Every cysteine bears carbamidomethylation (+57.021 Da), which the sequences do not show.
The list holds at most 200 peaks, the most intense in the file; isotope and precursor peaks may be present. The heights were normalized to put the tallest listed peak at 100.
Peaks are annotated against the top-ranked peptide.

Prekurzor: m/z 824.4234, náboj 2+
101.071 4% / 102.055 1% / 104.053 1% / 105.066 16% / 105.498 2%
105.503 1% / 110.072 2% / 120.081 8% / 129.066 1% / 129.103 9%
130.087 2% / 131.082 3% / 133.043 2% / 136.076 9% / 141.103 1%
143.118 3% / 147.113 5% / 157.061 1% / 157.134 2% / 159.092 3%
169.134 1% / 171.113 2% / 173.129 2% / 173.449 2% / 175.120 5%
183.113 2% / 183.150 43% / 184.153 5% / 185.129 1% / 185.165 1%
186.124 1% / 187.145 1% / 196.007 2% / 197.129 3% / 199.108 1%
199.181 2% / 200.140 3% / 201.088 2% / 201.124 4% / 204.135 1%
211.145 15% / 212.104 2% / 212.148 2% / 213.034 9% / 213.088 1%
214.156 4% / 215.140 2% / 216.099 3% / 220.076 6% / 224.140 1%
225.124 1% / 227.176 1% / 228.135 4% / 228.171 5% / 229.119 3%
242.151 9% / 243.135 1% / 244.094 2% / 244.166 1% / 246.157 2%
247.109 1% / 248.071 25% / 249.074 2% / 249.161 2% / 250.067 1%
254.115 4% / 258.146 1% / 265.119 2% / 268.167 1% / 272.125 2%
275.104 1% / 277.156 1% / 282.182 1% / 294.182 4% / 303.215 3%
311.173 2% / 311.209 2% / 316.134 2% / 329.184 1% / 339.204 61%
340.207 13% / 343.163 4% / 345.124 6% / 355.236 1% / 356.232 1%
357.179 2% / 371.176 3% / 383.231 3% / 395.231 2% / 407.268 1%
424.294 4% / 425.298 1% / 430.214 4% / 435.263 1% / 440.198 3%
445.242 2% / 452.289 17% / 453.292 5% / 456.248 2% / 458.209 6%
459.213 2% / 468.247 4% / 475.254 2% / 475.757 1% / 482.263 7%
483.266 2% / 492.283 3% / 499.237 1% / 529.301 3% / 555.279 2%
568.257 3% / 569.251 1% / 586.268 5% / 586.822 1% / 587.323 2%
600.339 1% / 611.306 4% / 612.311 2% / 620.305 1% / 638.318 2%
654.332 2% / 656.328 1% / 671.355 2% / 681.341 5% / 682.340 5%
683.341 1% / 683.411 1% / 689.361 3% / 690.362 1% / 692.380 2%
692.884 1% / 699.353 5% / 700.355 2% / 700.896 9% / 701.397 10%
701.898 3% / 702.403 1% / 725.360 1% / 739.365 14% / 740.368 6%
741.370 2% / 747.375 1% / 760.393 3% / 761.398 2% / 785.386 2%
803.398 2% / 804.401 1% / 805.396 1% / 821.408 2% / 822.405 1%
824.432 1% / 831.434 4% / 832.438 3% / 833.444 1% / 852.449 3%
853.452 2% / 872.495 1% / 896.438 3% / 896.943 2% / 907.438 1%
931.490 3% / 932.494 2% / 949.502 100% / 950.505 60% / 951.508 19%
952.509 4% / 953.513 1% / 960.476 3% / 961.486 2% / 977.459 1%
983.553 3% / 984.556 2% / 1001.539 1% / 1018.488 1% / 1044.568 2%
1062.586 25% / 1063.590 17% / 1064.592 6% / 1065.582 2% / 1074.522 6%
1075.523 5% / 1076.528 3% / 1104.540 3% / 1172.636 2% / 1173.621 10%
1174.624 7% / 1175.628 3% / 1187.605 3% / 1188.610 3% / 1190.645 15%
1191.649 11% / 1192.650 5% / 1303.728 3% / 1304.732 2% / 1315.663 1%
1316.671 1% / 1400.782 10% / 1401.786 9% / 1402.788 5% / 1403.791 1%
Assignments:
  147.113 y1
  294.182 y2
  395.231 y3
  482.263 y4
  611.306 y5
  739.365 y7
  852.449 y8
  949.502 y9
  475.254 y9(2+)
  1062.586 y10
  1190.645 y11
  1303.728 y12
  1400.782 y13
  700.896 y13(2+)
  248.071 b2
  345.124 b3
  458.209 b4
  586.268 b5
  699.353 b6
  129.103 y1-18
  130.087 y1-17
  277.156 y2-17
  931.490 y9-18
  1044.568 y10-18
  1172.636 y11-18
  1173.621 y11-17
  586.822 y11-18(2+)
  692.380 y13-17(2+)
  440.198 b4-18
  568.257 b5-18
  681.341 b6-18
  220.076 a2
  430.214 a4
  671.355 a6
  824.432 precursor(2+)
  129.066 internal GA
  143.118 internal IG-28
  171.113 internal IG
  183.150 internal PI-28
  201.088 internal AE
  211.145 internal PI
  214.156 internal IQ-28
  242.151 internal IQ
  268.167 internal PIG
  339.204 internal PIQ
  355.236 internal IQL
  371.176 internal CPI
  452.289 internal PIQL
  468.247 internal PIGAE
  499.237 internal CPIQ
  555.279 internal PIGAES
  101.071 immonium Q
  102.055 immonium E
  120.081 immonium F
  133.043 immonium C(cam)
  184.153 internal PI-28 13C
  212.148 internal PI 13C
  249.074 b2 13C
  340.207 internal PIQ 13C
  453.292 internal PIQL 13C
  459.213 b4 13C
  475.757 y9(2+) 13C
  483.266 y4 13C
  587.323 y11-18(2+) 13C
  612.311 y5 13C
  682.340 b6-18 13C
  683.341 b6-18 13C2
  692.884 y13-17(2+) 13C
  700.355 b6 13C
  701.397 y13(2+) 13C
  701.898 y13(2+) 13C2
  702.403 y13(2+) 13C3
  740.368 y7 13C
  741.370 y7 13C2
  853.452 y8 13C
  932.494 y9-18 13C
  950.505 y9 13C
  951.508 y9 13C2
  952.509 y9 13C3
  1063.590 y10 13C
  1064.592 y10 13C2
  1174.624 y11-17 13C
  1175.628 y11-17 13C2
  1191.649 y11 13C
  1192.650 y11 13C2
  1304.732 y12 13C
  1401.786 y13 13C
  1402.788 y13 13C2
  1403.791 y13 13C3
Call: SCPIQLPIGAESTFK (confident, 99%)
Error: -0.9 ppm
Explained intensity: 74%
Backbone bonds with an ion: 12 of 14
Measured neutral mass: 1646.832 Da
Residues whose order the peaks leave open: S1-C2, G9-A10

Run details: The sample: organism: mouse cecal microbiota; treatment: 100% U-13C glucose labelling; medium: deoxygenated M9 medium with 0.3 g/L sodium thioglycolate; setting: anaerobic incubation. Protein digestion was performed with trypsin. Instrument: Orbitrap Fusion Lumos, HCD.